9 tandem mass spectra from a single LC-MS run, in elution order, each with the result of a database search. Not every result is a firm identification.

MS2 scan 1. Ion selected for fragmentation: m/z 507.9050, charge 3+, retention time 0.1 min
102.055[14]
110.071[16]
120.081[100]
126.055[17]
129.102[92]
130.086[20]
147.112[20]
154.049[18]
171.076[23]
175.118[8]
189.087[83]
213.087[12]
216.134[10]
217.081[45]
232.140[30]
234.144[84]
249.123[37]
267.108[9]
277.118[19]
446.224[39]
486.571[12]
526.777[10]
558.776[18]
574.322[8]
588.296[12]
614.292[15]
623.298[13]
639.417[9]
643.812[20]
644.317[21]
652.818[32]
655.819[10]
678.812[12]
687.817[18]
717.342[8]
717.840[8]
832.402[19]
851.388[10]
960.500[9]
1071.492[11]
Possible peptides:
* FEEHKNEKDM(ox)AK | 90%
Ions assigned:
ion	m/z
y1	147.112
y7	851.388
y9^2+	558.776
y10^2+	623.298
y11^2+	687.817
b2	277.118
y1-18	129.102
y1-17	130.086
y9-64^2+	526.777
y10-18^2+	614.292
y11-64^2+	655.819
y11-18^2+	678.812
a2	249.123
prec-64^3+	486.571
immonium E	102.055
immonium H	110.071
immonium F	120.081
Likely interfering peptide: SEENTKEEKPDSK [z=3] - b2 217.081, y2 234.144, y4 446.224, y5 574.322, y7 832.402, y8 960.500

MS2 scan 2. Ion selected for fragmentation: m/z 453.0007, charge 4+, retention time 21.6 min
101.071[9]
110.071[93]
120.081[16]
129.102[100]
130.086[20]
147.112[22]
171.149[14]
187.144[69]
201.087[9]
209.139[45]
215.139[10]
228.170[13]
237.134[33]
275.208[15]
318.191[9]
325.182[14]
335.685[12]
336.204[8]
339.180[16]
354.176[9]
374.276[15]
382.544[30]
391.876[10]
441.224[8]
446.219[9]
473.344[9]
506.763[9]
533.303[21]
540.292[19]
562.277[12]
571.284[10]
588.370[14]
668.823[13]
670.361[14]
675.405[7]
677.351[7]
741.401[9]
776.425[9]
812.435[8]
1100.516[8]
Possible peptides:
* HVVFGHVKEGMDVVKK | 99%
Ions assigned:
ion	m/z
y1	147.112
y2	275.208
y3	374.276
y4	473.344
y5	588.370
b2	237.134
b3	336.204
b5	540.292
b6	677.351
b6^2+	339.180
b7	776.425
b12^2+	668.823
b12^3+	446.219
y1-18	129.102
y1-17	130.086
b3-18	318.191
a2	209.139
internal-VK	228.170
internal-VFGH	441.224
immonium H	110.071
immonium F	120.081
Likely interfering peptide: TIEAEAAHGTVTR [z=3] - b2 215.139, y5 533.303, y6 670.361, y7 741.401, y8 812.435

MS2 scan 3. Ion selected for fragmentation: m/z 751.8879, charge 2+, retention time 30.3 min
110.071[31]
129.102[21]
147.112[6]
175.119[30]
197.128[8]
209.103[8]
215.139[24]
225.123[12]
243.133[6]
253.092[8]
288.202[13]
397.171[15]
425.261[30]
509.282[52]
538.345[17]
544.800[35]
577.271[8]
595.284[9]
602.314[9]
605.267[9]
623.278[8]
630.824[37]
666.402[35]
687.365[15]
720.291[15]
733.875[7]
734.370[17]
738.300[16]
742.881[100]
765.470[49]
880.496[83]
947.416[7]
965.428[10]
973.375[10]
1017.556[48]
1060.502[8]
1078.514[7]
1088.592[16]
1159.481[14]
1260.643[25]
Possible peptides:
* ELGDAHDVQIHLR | 99%
Ions assigned:
ion	m/z
y1	175.119
y2	288.202
y3	425.261
y4	538.345
y5	666.402
y6	765.470
y7	880.496
y8	1017.556
y8^2+	509.282
y9	1088.592
y9^2+	544.800
y10^2+	602.314
y11	1260.643
y11^2+	630.824
y12^2+	687.365
b2	243.133
b6	623.278
b7	738.300
b9	965.428
b10	1078.514
b2-18	225.123
b4-18	397.171
b6-18	605.267
b7-18	720.291
b9-18	947.416
b10-18	1060.502
a2	215.139
a6	595.284
prec-18^2+	742.881
internal-AH	209.103
internal-HD	253.092
immonium H	110.071

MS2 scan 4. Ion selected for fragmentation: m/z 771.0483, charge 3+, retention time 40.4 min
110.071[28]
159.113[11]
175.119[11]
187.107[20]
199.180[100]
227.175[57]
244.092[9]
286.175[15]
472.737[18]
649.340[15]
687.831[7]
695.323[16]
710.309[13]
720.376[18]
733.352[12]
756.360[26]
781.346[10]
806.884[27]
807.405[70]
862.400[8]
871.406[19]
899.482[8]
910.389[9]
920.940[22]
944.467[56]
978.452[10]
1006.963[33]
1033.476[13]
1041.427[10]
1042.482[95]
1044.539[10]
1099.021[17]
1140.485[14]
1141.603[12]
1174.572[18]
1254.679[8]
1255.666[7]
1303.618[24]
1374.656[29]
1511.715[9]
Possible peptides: unidentified

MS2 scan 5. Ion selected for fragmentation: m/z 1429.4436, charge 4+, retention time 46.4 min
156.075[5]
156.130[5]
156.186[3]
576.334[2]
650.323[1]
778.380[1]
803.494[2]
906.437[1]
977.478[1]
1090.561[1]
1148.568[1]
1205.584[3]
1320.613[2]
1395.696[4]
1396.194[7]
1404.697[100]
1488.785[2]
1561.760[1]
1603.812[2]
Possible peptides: not identified

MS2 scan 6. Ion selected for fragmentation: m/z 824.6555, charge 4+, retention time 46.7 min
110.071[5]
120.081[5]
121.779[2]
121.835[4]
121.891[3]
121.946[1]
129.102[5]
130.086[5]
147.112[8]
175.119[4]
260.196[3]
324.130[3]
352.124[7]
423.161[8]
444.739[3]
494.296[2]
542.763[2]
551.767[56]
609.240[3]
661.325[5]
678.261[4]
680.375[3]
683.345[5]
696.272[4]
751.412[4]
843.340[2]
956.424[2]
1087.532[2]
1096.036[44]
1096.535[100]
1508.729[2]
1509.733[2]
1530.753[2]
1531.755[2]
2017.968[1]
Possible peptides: unidentified

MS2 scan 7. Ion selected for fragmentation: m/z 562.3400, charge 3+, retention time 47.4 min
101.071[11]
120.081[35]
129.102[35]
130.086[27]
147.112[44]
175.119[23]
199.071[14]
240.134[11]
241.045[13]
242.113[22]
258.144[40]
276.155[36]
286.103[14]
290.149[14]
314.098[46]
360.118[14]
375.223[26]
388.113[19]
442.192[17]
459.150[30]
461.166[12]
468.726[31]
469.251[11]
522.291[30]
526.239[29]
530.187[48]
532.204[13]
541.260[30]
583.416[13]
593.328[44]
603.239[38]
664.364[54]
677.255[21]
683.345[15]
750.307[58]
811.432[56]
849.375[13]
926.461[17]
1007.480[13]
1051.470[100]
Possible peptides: unassigned

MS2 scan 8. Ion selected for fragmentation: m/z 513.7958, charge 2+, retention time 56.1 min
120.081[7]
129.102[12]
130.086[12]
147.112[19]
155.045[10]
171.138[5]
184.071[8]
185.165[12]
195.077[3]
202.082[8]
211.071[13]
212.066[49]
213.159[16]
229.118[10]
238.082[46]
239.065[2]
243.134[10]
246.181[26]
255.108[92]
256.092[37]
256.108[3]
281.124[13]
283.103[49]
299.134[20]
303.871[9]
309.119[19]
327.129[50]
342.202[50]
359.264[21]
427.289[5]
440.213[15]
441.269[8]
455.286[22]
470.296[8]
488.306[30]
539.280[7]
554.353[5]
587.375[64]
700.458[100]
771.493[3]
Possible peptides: no confident match

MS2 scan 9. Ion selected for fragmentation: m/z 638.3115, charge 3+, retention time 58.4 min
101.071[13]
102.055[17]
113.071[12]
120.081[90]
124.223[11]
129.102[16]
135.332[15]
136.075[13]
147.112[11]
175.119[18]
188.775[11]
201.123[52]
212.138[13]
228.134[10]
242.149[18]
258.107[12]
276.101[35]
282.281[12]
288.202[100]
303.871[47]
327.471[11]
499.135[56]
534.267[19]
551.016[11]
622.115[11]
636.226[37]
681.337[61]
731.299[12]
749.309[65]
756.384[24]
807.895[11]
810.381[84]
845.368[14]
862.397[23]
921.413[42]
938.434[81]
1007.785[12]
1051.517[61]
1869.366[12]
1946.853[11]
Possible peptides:
* M(ox)QSSADLIIQEFMDLR | 99%
Ions assigned:
ion	m/z
y1	175.119
y2	288.202
y4	534.267
y5	681.337
y6	810.381
y7	938.434
y8	1051.517
b2	276.101
b6	636.226
b7	749.309
b8	862.397
y7-17	921.413
b7-18	731.299
b8-17	845.368
internal-IQ	242.149
internal-QE	258.107
immonium Q	101.071
immonium E	102.055
immonium F	120.081

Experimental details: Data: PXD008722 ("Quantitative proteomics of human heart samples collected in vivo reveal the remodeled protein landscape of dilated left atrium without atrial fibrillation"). Sample organism: Homo sapiens. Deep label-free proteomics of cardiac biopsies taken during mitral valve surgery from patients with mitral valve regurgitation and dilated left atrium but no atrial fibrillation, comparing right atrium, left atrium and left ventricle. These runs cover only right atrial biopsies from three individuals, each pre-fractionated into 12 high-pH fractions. Sample conditions: material: right atrium biopsy; clinical group: mitral valve regurgitation; fraction: 2. Protein digestion was performed with trypsin. Measured on Q Exactive (HCD).